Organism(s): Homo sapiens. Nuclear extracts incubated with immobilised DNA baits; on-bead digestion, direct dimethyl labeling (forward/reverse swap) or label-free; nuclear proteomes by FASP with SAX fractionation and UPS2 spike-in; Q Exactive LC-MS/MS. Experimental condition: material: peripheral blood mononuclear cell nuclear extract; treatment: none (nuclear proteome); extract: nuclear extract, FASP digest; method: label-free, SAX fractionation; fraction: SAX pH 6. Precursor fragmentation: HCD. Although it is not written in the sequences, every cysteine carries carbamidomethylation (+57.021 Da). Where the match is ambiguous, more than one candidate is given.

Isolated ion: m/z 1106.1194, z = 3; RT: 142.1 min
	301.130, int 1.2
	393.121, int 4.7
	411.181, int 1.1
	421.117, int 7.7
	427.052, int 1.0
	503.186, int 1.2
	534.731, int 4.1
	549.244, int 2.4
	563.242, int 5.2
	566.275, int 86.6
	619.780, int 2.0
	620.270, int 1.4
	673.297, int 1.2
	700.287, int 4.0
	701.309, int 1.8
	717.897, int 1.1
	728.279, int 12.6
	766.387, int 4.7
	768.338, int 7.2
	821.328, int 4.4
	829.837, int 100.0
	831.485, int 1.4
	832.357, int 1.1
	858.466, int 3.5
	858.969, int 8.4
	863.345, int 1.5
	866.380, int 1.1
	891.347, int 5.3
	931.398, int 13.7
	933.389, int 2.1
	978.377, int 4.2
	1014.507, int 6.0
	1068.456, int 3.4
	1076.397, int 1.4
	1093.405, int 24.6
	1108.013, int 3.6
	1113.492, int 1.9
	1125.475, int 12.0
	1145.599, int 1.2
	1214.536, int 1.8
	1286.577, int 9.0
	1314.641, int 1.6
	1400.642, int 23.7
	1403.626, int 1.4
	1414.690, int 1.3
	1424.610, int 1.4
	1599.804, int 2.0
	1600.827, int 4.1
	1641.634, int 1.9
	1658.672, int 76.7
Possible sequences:
  (+42.01)-PCTDGTHDCNKNAKCNYLGHYSDPMYR - very likely, 90%
Modifications: acetylation on the N-terminus | Precursor error: -6.8 ppm | Intensity explained: 67% | Protein: Thrombospondin-1 (THBS1, P07996) | Location: 649-675 | Measured neutral mass: 3315.336 Da
Peak assignments: 829.84 (y(13)-NH3(2+)), 566.28 (y(4)), 1658.67 (y(13)-NH3), 931.40 (y(7)), 1125.48 (y(9)), 768.34 (y(6)), 563.24 (y(9)(2+)), 534.73 (y(8)(2+)), 1068.46 (y(8)), 549.24 (y(4)-NH3), 619.78 (y(10)(2+)), 701.31 (y(11)(2+)), 503.19 (HYSD internal), 301.13 (HY internal)